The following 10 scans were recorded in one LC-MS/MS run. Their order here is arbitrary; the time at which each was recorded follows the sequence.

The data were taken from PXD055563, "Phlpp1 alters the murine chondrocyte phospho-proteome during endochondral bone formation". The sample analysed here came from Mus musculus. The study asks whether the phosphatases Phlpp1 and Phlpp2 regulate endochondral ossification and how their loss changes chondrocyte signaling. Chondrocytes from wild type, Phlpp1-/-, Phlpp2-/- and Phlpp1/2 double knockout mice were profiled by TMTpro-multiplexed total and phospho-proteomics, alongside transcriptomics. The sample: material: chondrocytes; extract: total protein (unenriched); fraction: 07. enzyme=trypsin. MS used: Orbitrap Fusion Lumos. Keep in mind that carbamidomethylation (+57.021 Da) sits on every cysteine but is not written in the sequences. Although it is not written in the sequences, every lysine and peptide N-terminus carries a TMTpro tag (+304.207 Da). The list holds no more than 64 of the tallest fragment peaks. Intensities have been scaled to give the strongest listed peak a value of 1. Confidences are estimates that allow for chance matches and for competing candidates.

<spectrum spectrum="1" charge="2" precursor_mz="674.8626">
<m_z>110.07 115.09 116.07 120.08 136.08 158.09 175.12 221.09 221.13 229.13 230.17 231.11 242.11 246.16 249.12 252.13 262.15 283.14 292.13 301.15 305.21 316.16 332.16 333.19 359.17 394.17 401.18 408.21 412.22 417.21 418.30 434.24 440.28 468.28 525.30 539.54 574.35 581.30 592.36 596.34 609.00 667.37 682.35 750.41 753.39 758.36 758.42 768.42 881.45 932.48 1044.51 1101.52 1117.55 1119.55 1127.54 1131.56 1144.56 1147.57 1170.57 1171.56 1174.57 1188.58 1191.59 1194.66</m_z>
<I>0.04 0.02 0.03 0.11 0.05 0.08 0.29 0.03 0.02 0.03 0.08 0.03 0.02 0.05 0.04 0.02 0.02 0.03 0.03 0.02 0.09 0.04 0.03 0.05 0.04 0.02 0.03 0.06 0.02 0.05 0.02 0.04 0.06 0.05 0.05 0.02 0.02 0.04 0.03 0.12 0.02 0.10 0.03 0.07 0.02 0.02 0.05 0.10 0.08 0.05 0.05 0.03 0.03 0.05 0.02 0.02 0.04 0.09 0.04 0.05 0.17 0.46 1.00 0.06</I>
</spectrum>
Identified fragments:
y1 +R 175.12
y2 +A 246.16
y3 +S 333.19
y4 +T 434.24
y5 +F 581.30
y6 +T 682.35
y7 +A 753.39
y9 +GA 881.45
b1 +Y 468.28
b2 +G 525.30
b3 +A 596.34
b4 +A 667.37
b5 +T 768.42
y1-NH3 158.09
y2-NH3 229.13
y3-NH3 316.16
y4-NH3 417.21
b5-H2O 750.41
a1 440.28
internal GAAT 301.15
F immonium 120.08
Y immonium 136.08
intact tag 305.21
Proposed sequence: YGAATFTSAR
Est. probability: 0.99
Competing matches: nothing close
RT (min): 56.4

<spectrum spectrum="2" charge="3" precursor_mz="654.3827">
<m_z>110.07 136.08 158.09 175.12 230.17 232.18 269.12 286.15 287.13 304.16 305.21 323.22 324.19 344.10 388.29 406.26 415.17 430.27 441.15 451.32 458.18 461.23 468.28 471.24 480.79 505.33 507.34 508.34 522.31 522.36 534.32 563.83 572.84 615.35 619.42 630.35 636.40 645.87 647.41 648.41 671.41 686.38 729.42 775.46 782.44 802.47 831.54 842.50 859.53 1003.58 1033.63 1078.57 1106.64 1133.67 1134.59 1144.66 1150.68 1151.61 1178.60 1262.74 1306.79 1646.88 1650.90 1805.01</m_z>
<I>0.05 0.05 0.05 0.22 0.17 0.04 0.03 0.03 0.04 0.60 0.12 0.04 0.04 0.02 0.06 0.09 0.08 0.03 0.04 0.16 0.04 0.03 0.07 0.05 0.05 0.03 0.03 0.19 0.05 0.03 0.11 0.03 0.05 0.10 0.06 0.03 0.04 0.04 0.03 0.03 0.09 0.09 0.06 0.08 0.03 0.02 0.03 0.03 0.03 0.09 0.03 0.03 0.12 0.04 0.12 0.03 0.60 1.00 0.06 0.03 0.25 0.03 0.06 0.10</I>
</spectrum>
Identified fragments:
y1 +K 451.32
y2 +G 508.34
y3 +Y 671.41
b3 2+ +RGE 324.19
b5 +VL 859.53
b5 2+ 430.27
b6 2+ +T 480.79
b9 2+ +TTQ 645.87
y4-NH3 782.44
b3-NH3 630.35
b4-NH3 729.42
b5-NH3 842.50
b7-H2O 2+ 522.31
b8-H2O 1144.66
b8-H2O 2+ 572.84
a5 831.54
Y immonium 136.08
intact tag 305.21
Proposed sequence: RGEVLTTTQYGK
Est. probability: 0.99
Competing matches: nothing close
RT (min): 53.3

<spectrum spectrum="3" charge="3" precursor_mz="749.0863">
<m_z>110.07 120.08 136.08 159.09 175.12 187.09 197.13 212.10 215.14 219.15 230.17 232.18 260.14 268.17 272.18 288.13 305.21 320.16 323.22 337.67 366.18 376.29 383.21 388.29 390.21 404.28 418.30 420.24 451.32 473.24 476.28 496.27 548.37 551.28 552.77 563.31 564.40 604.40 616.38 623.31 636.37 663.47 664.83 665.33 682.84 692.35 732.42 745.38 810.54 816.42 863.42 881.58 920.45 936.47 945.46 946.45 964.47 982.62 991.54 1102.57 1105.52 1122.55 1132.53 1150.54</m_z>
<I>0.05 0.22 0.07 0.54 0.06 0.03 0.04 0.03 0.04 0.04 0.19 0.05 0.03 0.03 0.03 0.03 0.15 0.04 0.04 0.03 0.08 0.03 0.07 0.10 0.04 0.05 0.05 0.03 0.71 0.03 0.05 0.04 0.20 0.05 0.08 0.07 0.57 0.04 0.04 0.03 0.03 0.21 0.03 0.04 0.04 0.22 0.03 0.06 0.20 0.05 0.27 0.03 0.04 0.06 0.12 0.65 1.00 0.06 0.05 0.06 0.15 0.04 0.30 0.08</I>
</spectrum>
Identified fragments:
y1 +K 451.32
y2 +L 564.40
y3 +V 663.47
y4 +F 810.54
y5 +A 881.58
y6 +T 982.62
b2 +GN 476.28
b3 +S 563.31
b4 +E 692.35
b6 +GN 863.42
b7 +T 964.47
b8 +W 1150.54
b7-H2O 946.45
b8-H2O 1132.53
a7 936.47
a8 1122.55
internal LT-H2O 197.13
internal LT 215.14
internal TW-CO 260.14
internal TW 288.13
internal TAF 320.16
F immonium 120.08
W immonium 159.09
intact tag 305.21
Proposed sequence: GNSEGNTWLTAFVLK
Est. probability: 0.99
Competing matches: nothing close
RT (min): 118.3

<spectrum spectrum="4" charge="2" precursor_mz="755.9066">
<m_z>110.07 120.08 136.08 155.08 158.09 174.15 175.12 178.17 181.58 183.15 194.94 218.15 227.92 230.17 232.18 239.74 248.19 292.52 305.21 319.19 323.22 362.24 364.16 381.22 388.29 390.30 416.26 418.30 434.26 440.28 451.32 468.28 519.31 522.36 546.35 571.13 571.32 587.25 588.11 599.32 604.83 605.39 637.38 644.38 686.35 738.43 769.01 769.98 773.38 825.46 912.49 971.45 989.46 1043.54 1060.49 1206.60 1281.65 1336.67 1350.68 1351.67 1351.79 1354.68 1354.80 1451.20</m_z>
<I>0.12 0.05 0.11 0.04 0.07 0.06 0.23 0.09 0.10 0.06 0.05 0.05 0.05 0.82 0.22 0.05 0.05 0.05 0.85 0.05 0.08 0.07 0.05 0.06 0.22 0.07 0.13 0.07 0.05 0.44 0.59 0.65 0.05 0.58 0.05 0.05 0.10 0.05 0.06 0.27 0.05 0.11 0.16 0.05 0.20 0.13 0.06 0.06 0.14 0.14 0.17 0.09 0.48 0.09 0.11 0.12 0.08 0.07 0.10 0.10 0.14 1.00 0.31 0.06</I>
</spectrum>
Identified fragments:
y1 +K 451.32
y2 +A 522.36
y3 +D 637.38
y4 +T 738.43
y5 +S 825.46
y6 +S 912.49
y7 +M 1043.54
b1 +Y 468.28
b2 +M 599.32
b3 +S 686.35
b4 +S 773.38
b6 +TD 989.46
b7 +A 1060.49
b6-H2O 971.45
a1 440.28
a2 571.32
Y immonium 136.08
intact tag 305.21
Proposed sequence: YMSSTDAK
Est. probability: 0.99
Competing matches: nothing close
RT (min): 51.3

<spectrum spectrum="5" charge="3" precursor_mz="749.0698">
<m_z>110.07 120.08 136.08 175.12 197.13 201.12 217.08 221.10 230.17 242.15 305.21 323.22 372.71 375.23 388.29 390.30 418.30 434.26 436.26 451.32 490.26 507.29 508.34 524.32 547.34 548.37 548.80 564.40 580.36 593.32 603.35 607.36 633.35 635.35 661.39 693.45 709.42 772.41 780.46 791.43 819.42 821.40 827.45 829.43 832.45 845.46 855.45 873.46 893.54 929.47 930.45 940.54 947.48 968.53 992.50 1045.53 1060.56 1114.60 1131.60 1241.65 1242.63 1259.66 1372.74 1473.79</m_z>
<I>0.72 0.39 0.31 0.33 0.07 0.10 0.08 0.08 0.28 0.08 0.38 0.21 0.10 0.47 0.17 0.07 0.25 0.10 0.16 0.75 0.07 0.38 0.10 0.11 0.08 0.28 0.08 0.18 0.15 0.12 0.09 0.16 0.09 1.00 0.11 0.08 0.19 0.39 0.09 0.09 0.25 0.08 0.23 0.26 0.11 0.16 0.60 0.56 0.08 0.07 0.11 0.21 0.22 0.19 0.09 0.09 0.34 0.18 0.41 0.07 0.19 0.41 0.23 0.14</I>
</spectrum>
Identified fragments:
y1 +R 175.12
y3 +SL 375.23
y4 +D 490.26
y5 +L 603.35
y7 +SE 819.42
y8 +Q 947.48
y9 +L 1060.56
y10 +A 1131.60
y11 +Q 1259.66
y12 +I 1372.74
y13 +T 1473.79
b1 +M 436.26
b2 +A 507.29
b3 +Q 635.35
b4 +H 772.41
b5 +T 873.46
b7 +IQ 1114.60
b8 2+ +A 593.32
y8-H2O 929.47
y8-NH3 930.45
y11-H2O 1241.65
y11-NH3 1242.63
b5-H2O 855.45
b6-H2O 968.53
b7-H2O 2+ 548.80
a3 607.36
a5 845.46
internal SL 201.12
internal SE 217.08
internal IQ 242.15
H immonium 110.07
intact tag 305.21
Proposed sequence: MAQHTIQALQSELDSLR
Est. probability: 0.99
Competing matches: nothing close
RT (min): 109.2

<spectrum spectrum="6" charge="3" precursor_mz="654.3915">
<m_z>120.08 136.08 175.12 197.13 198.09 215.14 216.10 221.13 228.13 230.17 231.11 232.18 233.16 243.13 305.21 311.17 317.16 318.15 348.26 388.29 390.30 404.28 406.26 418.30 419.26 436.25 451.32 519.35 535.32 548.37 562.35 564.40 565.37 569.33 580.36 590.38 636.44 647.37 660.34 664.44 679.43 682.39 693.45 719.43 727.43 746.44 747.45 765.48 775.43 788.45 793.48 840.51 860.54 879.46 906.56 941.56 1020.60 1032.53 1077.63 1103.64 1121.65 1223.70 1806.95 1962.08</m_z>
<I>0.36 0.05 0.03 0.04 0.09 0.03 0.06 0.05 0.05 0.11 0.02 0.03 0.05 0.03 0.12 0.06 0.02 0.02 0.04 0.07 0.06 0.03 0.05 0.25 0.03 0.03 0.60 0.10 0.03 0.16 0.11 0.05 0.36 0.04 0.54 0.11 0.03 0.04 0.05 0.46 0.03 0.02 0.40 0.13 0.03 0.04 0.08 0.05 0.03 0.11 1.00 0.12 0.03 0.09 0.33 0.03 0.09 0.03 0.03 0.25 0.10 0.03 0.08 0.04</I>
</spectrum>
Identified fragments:
y1 +K 451.32
y2 +E 580.36
y3 +L 693.45
y4 +F 840.51
y5 +T 941.56
b1 +I 418.30
b2 +F 565.37
b3 +V 664.44
b4 +E 793.48
b5 +L 906.56
b6 +N 1020.60
b7 +T 1121.65
y2-H2O 562.35
b7-H2O 1103.64
a1 390.30
a3 636.44
a4 765.48
internal NT-H2O 198.09
internal EL-CO 215.14
internal NT 216.10
internal LN 228.13
internal EL 243.13
F immonium 120.08
intact tag 305.21
Proposed sequence: IFVELNTFLEK
Est. probability: 0.99
Competing matches: nothing close
RT (min): 127.7

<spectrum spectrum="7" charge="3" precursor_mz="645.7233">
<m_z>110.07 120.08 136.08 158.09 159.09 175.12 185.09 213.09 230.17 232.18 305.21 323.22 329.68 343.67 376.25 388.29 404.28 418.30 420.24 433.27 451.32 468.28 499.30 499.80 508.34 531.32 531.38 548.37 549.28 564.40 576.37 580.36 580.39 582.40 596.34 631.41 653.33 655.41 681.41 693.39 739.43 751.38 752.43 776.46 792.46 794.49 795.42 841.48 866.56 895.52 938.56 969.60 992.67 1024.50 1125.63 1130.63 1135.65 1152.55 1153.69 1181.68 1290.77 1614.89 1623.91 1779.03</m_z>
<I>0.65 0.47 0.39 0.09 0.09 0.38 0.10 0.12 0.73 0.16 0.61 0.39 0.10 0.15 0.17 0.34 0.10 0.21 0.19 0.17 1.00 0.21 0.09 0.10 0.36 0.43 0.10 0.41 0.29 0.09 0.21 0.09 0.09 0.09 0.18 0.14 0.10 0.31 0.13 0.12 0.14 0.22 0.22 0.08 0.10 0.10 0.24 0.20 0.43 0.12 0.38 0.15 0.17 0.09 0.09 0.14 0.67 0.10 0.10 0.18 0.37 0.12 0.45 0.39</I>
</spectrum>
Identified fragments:
y1 +K 451.32
y2 +G 508.34
y3 +F 655.41
y6 +PSV 938.56
b2 +KE 866.56
b3 2+ +M 499.30
b5 +PS 1181.68
a3 969.60
a5 1153.69
F immonium 120.08
intact tag 305.21
b3 2+ iso1 499.80
Proposed sequence: KEMPSVFGK
Est. probability: 0.99
Competing matches: nothing close
RT (min): 79.1

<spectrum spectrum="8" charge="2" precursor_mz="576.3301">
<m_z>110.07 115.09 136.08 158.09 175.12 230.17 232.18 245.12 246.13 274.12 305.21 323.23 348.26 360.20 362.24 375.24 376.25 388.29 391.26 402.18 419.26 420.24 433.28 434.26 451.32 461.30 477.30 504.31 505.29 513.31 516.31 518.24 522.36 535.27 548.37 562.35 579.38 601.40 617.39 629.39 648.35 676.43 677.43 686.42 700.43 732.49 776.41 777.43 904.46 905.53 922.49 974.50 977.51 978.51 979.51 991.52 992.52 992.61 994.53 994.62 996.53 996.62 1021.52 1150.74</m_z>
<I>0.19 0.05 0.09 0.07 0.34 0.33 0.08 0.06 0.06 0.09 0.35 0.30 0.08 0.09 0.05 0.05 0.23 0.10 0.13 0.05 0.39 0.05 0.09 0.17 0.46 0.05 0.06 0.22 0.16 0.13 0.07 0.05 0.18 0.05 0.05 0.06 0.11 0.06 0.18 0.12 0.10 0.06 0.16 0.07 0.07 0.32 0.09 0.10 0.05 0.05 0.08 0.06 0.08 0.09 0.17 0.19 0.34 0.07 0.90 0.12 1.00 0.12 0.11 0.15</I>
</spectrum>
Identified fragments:
y1 +R 175.12
y3 +LS 375.24
y4 +C 535.27
y5 +L 648.35
y6 2+ +A 360.20
y7 +G 776.41
b1 +A 376.25
b2 +G 433.28
b3 +A 504.31
b4 +L 617.39
b5 +C 777.43
y1-NH3 158.09
y2-NH3 245.12
y4-NH3 518.24
a1 348.26
intact tag 305.21
Proposed sequence: AGALCLSR
Est. probability: 0.99
Competing matches: nothing close
RT (min): 57.4

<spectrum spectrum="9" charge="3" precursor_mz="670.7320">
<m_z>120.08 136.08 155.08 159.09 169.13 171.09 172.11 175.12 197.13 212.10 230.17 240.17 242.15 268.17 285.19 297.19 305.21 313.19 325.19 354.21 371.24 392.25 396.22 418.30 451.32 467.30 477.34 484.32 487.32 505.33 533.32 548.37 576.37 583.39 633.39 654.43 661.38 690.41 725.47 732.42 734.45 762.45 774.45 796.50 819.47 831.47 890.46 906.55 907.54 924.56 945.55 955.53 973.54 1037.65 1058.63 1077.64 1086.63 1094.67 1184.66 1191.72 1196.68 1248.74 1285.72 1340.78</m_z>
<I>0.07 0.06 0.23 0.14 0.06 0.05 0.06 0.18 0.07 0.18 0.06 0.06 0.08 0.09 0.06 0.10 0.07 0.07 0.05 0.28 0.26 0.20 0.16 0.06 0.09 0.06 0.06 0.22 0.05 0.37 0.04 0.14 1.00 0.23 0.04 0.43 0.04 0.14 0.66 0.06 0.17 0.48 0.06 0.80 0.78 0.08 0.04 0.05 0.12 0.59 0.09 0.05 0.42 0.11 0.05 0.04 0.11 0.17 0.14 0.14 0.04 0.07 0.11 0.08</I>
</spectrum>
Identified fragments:
y1 +R 175.12
y3 +PV 371.24
y4 +L 484.32
y5 +V 583.39
y6 +A 654.43
y7 +A 725.47
y8 +A 796.50
y9 +Q 924.56
y10 +L 1037.65
y11 +G 1094.67
y12 +P 1191.72
y13 +G 1248.74
b1 +S 392.25
b2 +L 505.33
b3 +A 576.37
b4 +W 762.45
b5 +G 819.47
b7 +PG 973.54
b8 +L 1086.63
b10 +QA 1285.72
y3-NH3 354.21
y4-NH3 467.30
y9-NH3 907.54
y11-NH3 1077.64
b2-H2O 487.32
b7-H2O 955.53
b9-H2O 1196.68
a2 477.34
a3 548.37
a4 734.45
a7 945.55
a8 1058.63
internal GP 155.08
internal PV-CO 169.13
internal PV 197.13
internal GPG 212.10
internal LQ 242.15
internal PGL 268.17
internal LQA 313.19
internal GPGL 325.19
internal PGLQ 396.22
W immonium 159.09
intact tag 305.21
Proposed sequence: SLAWGPGLQAAAVLPVR
Est. probability: 0.99
Competing matches: nothing close
RT (min): 111.1

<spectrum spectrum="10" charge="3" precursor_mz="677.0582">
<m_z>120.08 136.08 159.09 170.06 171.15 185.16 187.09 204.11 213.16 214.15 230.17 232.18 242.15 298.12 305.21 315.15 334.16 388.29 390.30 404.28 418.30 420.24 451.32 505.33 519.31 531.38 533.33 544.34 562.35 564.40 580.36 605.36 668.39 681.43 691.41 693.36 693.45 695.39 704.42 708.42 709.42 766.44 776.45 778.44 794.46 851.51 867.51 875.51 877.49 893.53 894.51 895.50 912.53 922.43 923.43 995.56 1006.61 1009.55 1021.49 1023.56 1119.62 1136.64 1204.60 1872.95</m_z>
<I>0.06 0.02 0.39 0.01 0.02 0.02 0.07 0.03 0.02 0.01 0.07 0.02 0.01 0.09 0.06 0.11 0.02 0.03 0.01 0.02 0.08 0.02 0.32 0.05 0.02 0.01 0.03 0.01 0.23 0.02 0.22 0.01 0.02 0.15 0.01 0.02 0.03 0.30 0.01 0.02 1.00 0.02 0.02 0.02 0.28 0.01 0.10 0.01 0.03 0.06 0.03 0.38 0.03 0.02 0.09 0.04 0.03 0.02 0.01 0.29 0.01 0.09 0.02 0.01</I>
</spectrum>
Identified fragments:
y1 +K 451.32
y2 +E 580.36
y3 +D 695.39
y4 +V 794.46
y5 +V 893.53
y6 +L 1006.61
b1 +L 418.30
b2 +S 505.33
b3 +G 562.35
b4 +F 709.42
b5 +W 895.50
b6 +Q 1023.56
b7 +L 1136.64
y4-H2O 776.45
y5-H2O 875.51
b3-H2O 544.34
b4-H2O 691.41
b5-H2O 877.49
b7-NH3 1119.62
a1 390.30
a4 681.43
a5 867.51
a6 995.56
internal LV-CO 185.16
internal LV 213.16
internal QL-CO 214.15
internal QL 242.15
internal WQ 315.15
internal FW 334.16
F immonium 120.08
W immonium 159.09
intact tag 305.21
Proposed sequence: LSGFWQLVVDEK
Est. probability: 0.99
Competing matches: nothing close
Probable second peptide in the scan: DICNDVLSLLEK/3 at m/z 676.38, with b2 533.33, b3 693.36, y3 693.45, b5 922.43, b6 1021.49
RT (min): 124.1